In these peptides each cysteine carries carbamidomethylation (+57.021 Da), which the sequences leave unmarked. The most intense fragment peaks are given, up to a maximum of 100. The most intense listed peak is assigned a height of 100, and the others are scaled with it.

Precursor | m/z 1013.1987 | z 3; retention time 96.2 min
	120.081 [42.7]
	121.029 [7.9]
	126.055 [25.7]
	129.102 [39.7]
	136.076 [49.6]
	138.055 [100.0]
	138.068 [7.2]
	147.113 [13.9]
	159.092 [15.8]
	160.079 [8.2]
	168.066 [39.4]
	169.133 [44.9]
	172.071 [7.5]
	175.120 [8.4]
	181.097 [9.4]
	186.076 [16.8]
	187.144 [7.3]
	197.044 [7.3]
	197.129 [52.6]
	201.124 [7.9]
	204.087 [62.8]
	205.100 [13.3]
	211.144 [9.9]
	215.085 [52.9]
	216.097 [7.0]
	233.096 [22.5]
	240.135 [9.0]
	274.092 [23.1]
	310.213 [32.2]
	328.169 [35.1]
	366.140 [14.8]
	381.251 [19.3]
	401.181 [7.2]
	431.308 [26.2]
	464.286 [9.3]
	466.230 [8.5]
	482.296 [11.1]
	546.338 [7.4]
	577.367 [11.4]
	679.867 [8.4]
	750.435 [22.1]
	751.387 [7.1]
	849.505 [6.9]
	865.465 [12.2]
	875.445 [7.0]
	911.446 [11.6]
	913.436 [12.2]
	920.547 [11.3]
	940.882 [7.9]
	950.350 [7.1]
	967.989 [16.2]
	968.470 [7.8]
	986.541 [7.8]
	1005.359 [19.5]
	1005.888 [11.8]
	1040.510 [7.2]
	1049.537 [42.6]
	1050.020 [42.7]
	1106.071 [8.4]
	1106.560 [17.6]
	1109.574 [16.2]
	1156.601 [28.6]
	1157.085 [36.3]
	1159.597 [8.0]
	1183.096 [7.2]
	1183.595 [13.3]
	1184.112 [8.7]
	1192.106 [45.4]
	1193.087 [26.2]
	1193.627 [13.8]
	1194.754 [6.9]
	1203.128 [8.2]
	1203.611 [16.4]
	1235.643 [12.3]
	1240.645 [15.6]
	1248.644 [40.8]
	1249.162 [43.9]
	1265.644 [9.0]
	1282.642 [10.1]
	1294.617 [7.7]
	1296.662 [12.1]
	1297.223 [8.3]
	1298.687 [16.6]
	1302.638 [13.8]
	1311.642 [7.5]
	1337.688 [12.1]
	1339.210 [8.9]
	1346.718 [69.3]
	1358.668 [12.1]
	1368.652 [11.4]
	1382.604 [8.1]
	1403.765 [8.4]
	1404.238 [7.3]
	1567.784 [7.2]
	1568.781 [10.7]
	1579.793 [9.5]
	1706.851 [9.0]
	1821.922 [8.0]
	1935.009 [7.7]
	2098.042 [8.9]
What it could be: {"MTLPVIATIYLDQTNQWEAVGFDKRK": "99%"}
Elemental formula: C138H217N35O40S | Monoisotopic mass: 3036.5743 Da | Mass error: -0.0 ppm | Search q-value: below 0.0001 | From protein: Complement C3 (LOC127354389, A0A8C4HN87)
Assigned peaks:
| m/z | ion |
|---|---|
| 147.113 | y1 |
| 431.308 | y3 |
| 546.338 | y4 |
| 750.435 | y6 |
| 849.505 | y7 |
| 920.547 | y8 |
| 1235.643 | y10 |
| 1706.851 | y14 |
| 1821.922 | y15 |
| 911.446 | y15 2+ |
| 1935.009 | y16 |
| 967.989 | y16 2+ |
| 2098.042 | y17 |
| 1049.537 | y17 2+ |
| 1106.071 | y18 2+ |
| 1156.601 | y19 2+ |
| 1192.106 | y20 2+ |
| 1248.644 | y21 2+ |
| 1346.718 | y23 2+ |
| 233.096 | b2 |
| 129.102 | y1-H2O |
| 1040.510 | y17-H2O 2+ |
| 1183.096 | y20-H2O 2+ |
| 1183.595 | y20-NH3 2+ |
| 1337.688 | y23-H2O 2+ |
| 215.085 | b2-H2O |
| 328.169 | b3-H2O |
| 205.100 | a2 |
| 310.213 | internal LPV |
| 381.251 | internal PVIA |
| 482.296 | internal PVIAT |
| 120.081 | imm. F |
| 136.076 | imm. Y |
| 159.092 | imm. W |

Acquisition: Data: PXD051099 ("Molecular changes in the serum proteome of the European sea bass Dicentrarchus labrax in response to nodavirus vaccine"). The biological source of the sample is Dicentrarchus labrax. The sample: material: blood serum. For digestion, trypsin was used. Instrument of acquisition: Orbitrap Exploris 480.